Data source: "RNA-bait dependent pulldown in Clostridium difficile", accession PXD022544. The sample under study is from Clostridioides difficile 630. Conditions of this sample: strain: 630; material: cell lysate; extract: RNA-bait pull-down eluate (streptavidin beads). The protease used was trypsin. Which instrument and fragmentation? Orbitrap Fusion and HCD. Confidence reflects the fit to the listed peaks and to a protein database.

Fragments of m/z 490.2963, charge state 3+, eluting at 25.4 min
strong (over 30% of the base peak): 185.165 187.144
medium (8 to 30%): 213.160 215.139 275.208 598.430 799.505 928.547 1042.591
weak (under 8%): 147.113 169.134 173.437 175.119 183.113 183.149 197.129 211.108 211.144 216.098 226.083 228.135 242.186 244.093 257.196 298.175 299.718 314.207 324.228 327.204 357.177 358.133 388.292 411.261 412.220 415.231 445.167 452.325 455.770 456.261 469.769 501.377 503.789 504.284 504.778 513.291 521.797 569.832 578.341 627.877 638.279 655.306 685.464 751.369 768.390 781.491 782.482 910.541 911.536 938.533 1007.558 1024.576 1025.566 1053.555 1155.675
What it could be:
#1 TLVINENSPIIKK | confident, 99%
Modifications: none; Chemical formula: C66H117N17O20; Calculated monoisotopic mass: 1467.8661 Da; Intensity explained: 90%; Bond coverage: 11 of 12; From protein: Heat shock protein 90 (Heat shock protein HtpG)(High temperature protein G) (htpG, Q18D10); Protein positions: 579-591; Taxon: Clostridioides difficile; Neutral mass: 1467.867 Da; Residues the ladder does not order: T1-L2
Peak identities: 147.113 y1 +K | 275.208 y2 +K | 388.292 y3 +I | 501.377 y4 +I | 598.430 y5 +P | 299.718 y5(2+) | 685.464 y6 +S | 799.505 y7 +N | 928.547 y8 +E | 1042.591 y9 +N | 521.797 y9(2+) | 1155.675 y10 +I | 578.341 y10(2+) | 627.877 y11(2+) +V | 215.139 b2 +TL | 314.207 b3 +V | 257.196 y2-H2O | 781.491 y7-H2O | 782.482 y7-NH3 | 910.541 y8-H2O | 455.770 y8-H2O(2+) | 456.261 y8-NH3(2+) | 1024.576 y9-H2O | 1025.566 y9-NH3 | 569.832 y10-NH3(2+) | 197.129 b2-H2O | 187.144 a2 | 183.149 PI-CO internal | 185.165 LV-CO internal | 211.144 PI internal | 213.160 LV internal | 216.098 NE-CO internal | 226.083 NE-H2O internal | 228.135 IN internal | 242.186 IK internal | 244.093 NE internal | 298.175 SPI internal | 324.228 PII internal | 327.204 VIN internal | 357.177 INE internal | 411.261 SPII internal | 412.220 NSPI internal | 445.167 NENS internal | 452.325 PIIK internal